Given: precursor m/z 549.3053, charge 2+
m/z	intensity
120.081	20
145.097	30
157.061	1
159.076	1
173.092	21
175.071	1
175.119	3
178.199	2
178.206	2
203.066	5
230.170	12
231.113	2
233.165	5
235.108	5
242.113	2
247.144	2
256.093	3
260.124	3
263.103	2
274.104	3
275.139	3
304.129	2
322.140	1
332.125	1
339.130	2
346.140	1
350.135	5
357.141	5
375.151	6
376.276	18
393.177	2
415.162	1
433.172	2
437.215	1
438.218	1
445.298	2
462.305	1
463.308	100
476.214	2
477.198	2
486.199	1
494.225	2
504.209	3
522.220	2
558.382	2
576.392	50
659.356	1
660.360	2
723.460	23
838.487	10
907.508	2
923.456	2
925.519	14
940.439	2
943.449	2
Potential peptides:
#1 TASDFISK(tmt) - high, 99%
Molecular formula: C46[13C]4H81N10[15N]O16 | Calculated mass: 1096.5967 Da | Intensity explained: 88% | Bond coverage: 6 of 7 | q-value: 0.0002 | Observed mass: 1096.596 Da | Order not shown by the fragments: T1-A2
Marked peaks: 463.308 y2 | 576.392 y3 | 145.097 a2 | 723.460 y4 | 173.092 b2 | 120.081 imm. F | 376.276 y1 | 925.519 y6 | 230.170 cleaved tag | 838.487 y5 | 375.151 b4 | 350.135 int. SDF | 203.066 int. SD | 235.108 int. DF-28 | 357.141 b4-18 | 256.093 int. ASD-18 | 504.209 b5-18 | 274.104 int. ASD | 260.124 b3 | 263.103 int. DF | 494.225 a5 | 558.382 y3-18 | 907.508 y6-18 | 522.220 b5 | 242.113 b3-18 | 445.298 y2-18 | 175.071 int. SD-28 | 332.125 int. SDF-18 | 159.076 int. AS

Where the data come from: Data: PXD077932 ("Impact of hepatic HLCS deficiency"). The sample material stems from Mus musculus. The sample: run type: fraction series; material: liver; genotype: Hlcs floxed; time: 24 h fasted; tmt mix: eGFP-injected control and iCre-injected Hlcs liver knockout; fraction: 19. Proteolytic enzyme: trypsin. Spectra were acquired by HCD fragmentation; the instrument was Orbitrap Fusion Lumos.